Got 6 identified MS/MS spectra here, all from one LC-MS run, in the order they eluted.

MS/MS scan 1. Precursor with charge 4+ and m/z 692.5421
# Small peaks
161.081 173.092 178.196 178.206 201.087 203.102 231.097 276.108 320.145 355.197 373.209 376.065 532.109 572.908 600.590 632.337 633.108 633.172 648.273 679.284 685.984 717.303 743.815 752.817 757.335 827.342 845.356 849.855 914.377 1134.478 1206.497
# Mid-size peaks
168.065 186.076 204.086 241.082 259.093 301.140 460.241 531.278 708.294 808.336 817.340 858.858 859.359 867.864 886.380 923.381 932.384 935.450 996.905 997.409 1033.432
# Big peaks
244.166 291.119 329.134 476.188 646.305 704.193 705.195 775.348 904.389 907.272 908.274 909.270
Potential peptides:
#1 EAEEKEEKETDDAETEEEDASEPK (99%)
Modifications: none; Theoretical neutral mass: 2766.1363 Da; Share of listed intensity explained: 40%; Cleavages seen: 13 of 23; Organism: Physcomitrium patens; Precursor neutral mass: 2766.139 Da
Peaks accounted for: {"a2": 173.092, "b2": 201.087, "y2": 244.166, "y3-H2O": 355.197, "y3": 373.209, "y4": 460.241, "y5": 531.278, "y6": 646.305, "b12-H2O^2+": 708.294, "b12^2+": 717.303, "b13-H2O^2+": 743.815, "b13^2+": 752.817, "y7-H2O": 757.335, "y7": 775.348, "b14-H2O^2+": 808.336, "b14^2+": 817.340, "b7-H2O": 827.342, "b7": 845.356, "b15-H2O^2+": 858.858, "b15-NH3^2+": 859.359, "b15^2+": 867.864, "y8-H2O": 886.380, "y8": 904.389, "b16-H2O^2+": 923.381, "b16^2+": 932.384, "b17^2+": 996.905, "b17^2+ isotope": 997.409, "y9": 1033.432, "y10": 1134.478}

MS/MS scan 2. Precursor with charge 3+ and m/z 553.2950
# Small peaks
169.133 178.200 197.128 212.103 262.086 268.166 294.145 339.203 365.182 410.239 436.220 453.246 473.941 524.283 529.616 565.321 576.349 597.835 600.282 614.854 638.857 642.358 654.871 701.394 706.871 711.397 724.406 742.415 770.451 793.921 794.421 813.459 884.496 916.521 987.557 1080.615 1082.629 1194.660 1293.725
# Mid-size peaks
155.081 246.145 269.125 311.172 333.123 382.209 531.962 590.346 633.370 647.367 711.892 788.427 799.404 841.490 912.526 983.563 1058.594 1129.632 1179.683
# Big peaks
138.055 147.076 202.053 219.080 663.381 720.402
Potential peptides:
#1 AM(ox)NPVAAAKSKAGQAVQ (99%)
Modifications: oxidation on M2; Theoretical neutral mass: 1656.8617 Da; Share of listed intensity explained: 60%; Cleavages seen: 12 of 16; Organism: Physcomitrium patens; Precursor neutral mass: 1656.863 Da
Peaks accounted for: {"y1": 147.076, "b2-CH4SO": 155.081, "internal PV-CO": 169.133, "internal PV": 197.128, "internal NP": 212.103, "b2": 219.080, "y2": 246.145, "internal M(ox)N": 262.086, "internal PVA": 268.166, "b3-CH4SO": 269.125, "internal NPV": 311.172, "b3": 333.123, "internal PVAA": 339.203, "internal NPVA": 382.209, "internal PVAAA": 410.239, "y16^3+": 529.616, "p-CH4SO^3+": 531.962, "y12^2+": 565.321, "b6": 600.282, "y13^2+": 614.854, "y14-NH3^2+": 654.871, "y14^2+": 663.381, "y7": 701.394, "b15^2+": 706.871, "y15-H2O^2+": 711.397, "y15-NH3^2+": 711.892, "y15^2+": 720.402, "y8": 788.427, "y16^2+": 793.921, "y16^2+ isotope": 794.421, "y9": 916.521, "y10": 987.557, "y11": 1058.594, "y12": 1129.632}

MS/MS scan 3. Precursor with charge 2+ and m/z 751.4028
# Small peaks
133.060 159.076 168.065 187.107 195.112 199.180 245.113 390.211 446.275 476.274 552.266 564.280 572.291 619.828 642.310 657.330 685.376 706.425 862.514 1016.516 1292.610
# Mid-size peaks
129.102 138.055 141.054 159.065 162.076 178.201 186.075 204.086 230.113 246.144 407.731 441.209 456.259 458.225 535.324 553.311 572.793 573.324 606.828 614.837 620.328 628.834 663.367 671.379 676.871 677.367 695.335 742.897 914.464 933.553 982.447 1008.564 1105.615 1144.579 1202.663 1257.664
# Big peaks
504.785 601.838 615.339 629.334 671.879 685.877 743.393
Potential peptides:
#1 ASDNLRKETQLIN (90%)
Modifications: none; Theoretical neutral mass: 1500.7896 Da; Share of listed intensity explained: 15%; Cleavages seen: 6 of 12; Organism: Physcomitrium patens; Precursor neutral mass: 1500.791 Da
Peaks accounted for: {"y1": 133.060, "b2": 159.076, "y2": 246.144, "b10^2+": 572.291, "b11-H2O^2+": 619.828, "b11^2+": 628.834, "a6": 629.334, "b6": 657.330, "y11-H2O^2+": 663.367, "b12^2+": 685.376, "b8": 914.464}

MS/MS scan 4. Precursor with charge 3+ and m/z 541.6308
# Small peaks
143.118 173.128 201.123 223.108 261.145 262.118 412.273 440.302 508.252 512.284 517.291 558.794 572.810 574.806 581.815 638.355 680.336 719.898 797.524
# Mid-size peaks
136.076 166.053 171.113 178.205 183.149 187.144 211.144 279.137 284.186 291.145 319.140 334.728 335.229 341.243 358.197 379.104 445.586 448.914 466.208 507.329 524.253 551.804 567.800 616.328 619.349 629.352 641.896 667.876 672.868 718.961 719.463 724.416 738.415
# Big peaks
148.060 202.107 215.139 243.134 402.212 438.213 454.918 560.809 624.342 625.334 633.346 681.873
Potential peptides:
#1 LEAGHATGKVTISPIE (90%)
Modifications: none; Theoretical neutral mass: 1621.8675 Da; Share of listed intensity explained: 32%; Cleavages seen: 6 of 15; Organism: Physcomitrium patens; Precursor neutral mass: 1621.871 Da
Peaks accounted for: {"y1": 148.060, "a2": 215.139, "b2": 243.134, "y2": 261.145, "y3": 358.197, "b5": 508.252, "b13-H2O^2+": 624.342, "b13^2+": 633.346, "b14-H2O^2+": 672.868, "b7": 680.336, "b14^2+": 681.873, "b15^2+": 738.415}

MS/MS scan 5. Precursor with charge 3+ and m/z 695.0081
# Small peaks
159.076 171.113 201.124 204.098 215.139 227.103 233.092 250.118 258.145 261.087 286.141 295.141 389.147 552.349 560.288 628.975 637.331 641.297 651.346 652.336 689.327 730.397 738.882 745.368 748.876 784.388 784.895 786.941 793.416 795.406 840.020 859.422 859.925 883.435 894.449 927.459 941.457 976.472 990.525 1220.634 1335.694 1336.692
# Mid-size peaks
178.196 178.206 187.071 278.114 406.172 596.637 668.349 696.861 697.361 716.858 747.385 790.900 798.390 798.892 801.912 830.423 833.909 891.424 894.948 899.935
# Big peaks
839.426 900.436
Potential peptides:
#1 YNQPSTGPTFTERAKDTLG (90%)
Modifications: none; Theoretical neutral mass: 2082.0018 Da; Share of listed intensity explained: 47%; Cleavages seen: 7 of 18; Organism: Physcomitrium patens; Precursor neutral mass: 2082.002 Da
Peaks accounted for: {"internal TG": 159.076, "y2-H2O": 171.113, "internal TL": 215.139, "a2": 250.118, "y5-H2O^2+": 258.145, "b2-NH3": 261.087, "b2": 278.114, "internal PST": 286.141, "b3-NH3": 389.147, "b3": 406.172, "y10-H2O^2+": 560.288, "y12^2+": 668.349, "p-NH3^3+": 689.327, "y13^2+": 696.861, "y13^2+ isotope": 697.361, "y14^2+": 747.385, "y15^2+": 790.900, "y16-H2O^2+": 830.423, "y16^2+": 839.426, "y17-H2O^2+": 894.449, "y17-NH3^2+": 894.948, "y9": 990.525, "y11-H2O": 1220.634, "y12": 1335.694, "y12 isotope": 1336.692}

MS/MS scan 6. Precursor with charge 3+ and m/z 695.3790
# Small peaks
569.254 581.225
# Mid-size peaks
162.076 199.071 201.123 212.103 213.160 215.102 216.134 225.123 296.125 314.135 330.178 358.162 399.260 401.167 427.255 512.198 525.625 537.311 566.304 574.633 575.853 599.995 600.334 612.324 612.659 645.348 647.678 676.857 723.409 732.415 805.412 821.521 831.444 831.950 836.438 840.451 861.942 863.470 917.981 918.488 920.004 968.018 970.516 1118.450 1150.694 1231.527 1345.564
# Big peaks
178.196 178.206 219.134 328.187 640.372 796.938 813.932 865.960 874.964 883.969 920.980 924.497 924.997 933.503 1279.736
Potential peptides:
#1 SKNPNVKIIGVEPSESSVLS (90%)
Modifications: none; Theoretical neutral mass: 2083.1161 Da; Share of listed intensity explained: 47%; Cleavages seen: 9 of 19; Organism: Physcomitrium patens; Precursor neutral mass: 2083.115 Da
Peaks accounted for: {"y2-H2O": 201.123, "internal NP": 212.103, "internal VL": 213.160, "b2": 216.134, "y2": 219.134, "internal EPS-H2O": 296.125, "internal EPS": 314.135, "b3": 330.178, "internal PSES": 401.167, "b11^2+": 575.853, "b12^2+": 640.372, "b14-H2O^2+": 723.409, "b14^2+": 732.415, "b15^2+": 796.938, "b16-H2O^2+": 831.444, "b16-H2O^2+ isotope": 831.950, "b16^2+": 840.451, "b17-H2O^2+": 874.964, "b17^2+": 883.969, "b18-H2O^2+": 924.497, "b18-NH3^2+": 924.997, "b18^2+": 933.503, "b11": 1150.694, "b12": 1279.736}

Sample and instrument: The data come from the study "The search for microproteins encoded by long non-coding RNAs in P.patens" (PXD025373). The sample comes from Physcomitrium patens. Take into account that no protease digestion was applied to these peptides. The mass spectrometer used was Q Exactive HF, with HCD as the fragmentation method.